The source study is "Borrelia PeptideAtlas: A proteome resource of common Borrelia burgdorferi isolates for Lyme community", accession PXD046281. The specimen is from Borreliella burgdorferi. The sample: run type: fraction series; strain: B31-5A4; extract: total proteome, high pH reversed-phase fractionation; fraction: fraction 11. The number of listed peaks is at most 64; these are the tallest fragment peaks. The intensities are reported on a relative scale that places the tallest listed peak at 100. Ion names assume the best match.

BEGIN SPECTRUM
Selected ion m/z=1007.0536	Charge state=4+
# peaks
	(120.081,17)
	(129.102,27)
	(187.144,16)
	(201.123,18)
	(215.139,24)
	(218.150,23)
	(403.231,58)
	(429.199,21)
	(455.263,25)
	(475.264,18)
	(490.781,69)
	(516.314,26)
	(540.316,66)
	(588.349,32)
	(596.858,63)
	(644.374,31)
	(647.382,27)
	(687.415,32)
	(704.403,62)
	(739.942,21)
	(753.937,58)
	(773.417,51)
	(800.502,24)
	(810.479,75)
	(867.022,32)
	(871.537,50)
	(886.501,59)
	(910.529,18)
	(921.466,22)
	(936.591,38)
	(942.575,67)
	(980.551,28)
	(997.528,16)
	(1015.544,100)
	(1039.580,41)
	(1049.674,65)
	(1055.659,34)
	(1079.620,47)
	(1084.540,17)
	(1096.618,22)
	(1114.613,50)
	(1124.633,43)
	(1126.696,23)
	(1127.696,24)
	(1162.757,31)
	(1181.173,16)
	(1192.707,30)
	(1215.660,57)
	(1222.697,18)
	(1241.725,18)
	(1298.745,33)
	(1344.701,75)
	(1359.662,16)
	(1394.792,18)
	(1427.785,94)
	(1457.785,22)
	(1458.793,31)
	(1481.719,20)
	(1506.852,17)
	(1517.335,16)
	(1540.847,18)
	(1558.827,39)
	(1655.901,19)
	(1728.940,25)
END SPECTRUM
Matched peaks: none made
Match: unidentified